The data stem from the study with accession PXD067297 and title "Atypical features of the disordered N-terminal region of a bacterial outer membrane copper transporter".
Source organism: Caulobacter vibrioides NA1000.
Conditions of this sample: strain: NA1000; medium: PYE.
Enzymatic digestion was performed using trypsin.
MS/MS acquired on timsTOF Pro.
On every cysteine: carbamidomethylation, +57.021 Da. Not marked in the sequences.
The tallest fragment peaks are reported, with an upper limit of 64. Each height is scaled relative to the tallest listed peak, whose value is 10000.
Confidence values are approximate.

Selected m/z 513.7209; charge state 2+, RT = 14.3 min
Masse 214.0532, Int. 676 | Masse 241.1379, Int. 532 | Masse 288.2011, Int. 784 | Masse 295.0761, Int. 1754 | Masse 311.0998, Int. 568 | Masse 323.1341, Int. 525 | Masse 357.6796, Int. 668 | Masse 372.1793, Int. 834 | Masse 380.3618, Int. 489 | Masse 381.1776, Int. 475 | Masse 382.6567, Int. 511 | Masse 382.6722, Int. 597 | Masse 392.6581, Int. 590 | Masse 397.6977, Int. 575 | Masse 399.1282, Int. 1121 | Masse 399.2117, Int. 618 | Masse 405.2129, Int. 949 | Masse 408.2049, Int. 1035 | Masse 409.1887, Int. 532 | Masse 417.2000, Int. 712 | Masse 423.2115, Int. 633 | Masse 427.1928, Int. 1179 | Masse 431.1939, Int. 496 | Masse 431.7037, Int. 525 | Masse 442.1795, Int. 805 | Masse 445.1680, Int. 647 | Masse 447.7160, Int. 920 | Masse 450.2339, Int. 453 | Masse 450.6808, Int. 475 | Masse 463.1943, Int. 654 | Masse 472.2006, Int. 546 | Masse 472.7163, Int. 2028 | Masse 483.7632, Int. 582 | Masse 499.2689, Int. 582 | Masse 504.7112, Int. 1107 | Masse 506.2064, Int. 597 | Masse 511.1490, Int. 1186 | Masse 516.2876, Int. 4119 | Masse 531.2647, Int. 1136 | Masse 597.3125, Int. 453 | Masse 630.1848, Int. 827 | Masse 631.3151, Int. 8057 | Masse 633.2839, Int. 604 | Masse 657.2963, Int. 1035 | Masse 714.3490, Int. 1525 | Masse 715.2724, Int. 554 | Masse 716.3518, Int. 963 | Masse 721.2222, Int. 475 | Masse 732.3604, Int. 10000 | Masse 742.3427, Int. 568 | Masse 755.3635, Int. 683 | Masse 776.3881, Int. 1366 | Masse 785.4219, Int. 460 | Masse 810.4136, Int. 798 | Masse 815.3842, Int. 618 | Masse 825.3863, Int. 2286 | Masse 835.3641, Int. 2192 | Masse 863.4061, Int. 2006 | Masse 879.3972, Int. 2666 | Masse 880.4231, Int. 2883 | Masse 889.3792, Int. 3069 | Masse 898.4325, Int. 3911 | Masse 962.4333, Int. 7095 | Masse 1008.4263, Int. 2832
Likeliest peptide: M[Oxidation]M[Oxidation]TDNNIR 99%
Elemental formula: C38H67N13O16S2 | Bond coverage: 5 of 7 | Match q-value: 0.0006 | Protein: Thiol:disulfide interchange protein dsbA (CCNA_00379, A0A0H3C562) | Taxon: Caulobacter vibrioides | Order not shown by the fragments: I7-R8
Annotation:
288.2011  y2
516.2876  y4
631.3151  y5
732.3604  y6
879.3972  y7
295.0761  b2
511.1490  b4
499.2689  y4-NH3
714.3490  y6-H2O
357.6796  y6-H2O^2
431.1939  y7-H2O^2
721.2222  b6-H2O
504.7112  precursor-H2O^2
445.1680  int. TDNN